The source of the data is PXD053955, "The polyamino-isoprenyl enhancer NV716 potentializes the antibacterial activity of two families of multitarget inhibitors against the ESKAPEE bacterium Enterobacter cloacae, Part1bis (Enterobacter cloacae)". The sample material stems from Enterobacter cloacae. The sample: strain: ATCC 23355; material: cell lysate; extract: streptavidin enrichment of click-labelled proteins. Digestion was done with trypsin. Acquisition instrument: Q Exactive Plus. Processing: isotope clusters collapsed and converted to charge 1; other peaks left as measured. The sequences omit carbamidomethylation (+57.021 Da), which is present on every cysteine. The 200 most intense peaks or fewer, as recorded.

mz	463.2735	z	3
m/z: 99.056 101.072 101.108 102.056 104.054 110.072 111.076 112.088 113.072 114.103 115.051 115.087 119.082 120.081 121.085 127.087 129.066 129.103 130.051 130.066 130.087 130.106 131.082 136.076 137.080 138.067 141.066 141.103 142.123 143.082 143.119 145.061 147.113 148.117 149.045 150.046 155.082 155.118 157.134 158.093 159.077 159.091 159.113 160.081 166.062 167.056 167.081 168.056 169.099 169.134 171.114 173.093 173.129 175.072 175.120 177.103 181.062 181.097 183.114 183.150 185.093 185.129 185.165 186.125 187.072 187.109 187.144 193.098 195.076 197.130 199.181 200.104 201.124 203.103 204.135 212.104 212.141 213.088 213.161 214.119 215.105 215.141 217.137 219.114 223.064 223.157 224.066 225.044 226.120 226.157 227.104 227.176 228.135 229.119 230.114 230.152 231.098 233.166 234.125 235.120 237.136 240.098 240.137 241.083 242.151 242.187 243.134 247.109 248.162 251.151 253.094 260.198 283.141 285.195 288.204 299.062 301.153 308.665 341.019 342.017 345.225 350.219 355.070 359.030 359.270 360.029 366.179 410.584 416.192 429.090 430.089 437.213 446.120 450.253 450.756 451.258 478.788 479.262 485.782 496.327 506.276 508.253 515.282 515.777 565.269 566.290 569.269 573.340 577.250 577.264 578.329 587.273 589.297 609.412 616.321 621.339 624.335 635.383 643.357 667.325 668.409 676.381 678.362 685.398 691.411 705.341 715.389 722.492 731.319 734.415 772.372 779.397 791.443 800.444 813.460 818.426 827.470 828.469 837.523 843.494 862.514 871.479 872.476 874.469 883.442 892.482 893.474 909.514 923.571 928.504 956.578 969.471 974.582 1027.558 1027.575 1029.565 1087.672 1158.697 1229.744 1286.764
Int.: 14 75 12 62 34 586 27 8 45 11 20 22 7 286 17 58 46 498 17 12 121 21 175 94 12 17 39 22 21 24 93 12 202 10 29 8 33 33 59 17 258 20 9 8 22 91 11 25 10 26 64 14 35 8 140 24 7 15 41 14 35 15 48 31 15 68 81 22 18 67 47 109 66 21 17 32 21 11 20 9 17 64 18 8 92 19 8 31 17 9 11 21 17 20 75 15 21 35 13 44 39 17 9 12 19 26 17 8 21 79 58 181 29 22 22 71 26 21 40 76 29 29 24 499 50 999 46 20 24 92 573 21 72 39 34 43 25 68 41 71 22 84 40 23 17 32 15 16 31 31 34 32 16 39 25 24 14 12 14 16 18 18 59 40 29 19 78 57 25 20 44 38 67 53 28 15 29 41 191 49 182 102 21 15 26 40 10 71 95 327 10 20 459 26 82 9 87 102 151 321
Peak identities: 147.113 y1 +K, 260.198 y2 +L, 359.270 y3 +V, 496.327 y4 +H, 609.412 y5 +L, 722.492 y6 +I, 837.523 y7 +D, 974.582 y8 +H, 1087.672 y9 +L, 1158.697 y10 +A, 1229.744 y11 +A, 410.584 y11^3, 1286.764 y12 +G, 159.077 b2 +TG, 230.114 b3 +A, 301.153 b4 +A, 515.282 b10^2, 129.103 y1-H2O, 130.087 y1-NH3, 242.187 y2-H2O, 956.578 y8-H2O, 478.788 y8-H2O^2, 141.066 b2-H2O, 212.104 b3-H2O, 283.141 b4-H2O, 506.276 b10-H2O^2, 131.082 a2, 200.104 internal-GAA, 350.219 internal-LHV, 366.179 internal-LHD, 479.262 internal-LHDI, 101.108 immonium K, 110.072 immonium H, 111.076 immonium H 13C, 148.117 y1 13C, 160.081 b2 13C
First choice: TGAALHDILHVLK - tentative, 50%; alternatively TGAALHDIIHVLK - tentative, 50%
I/L variants: identical fragment masses.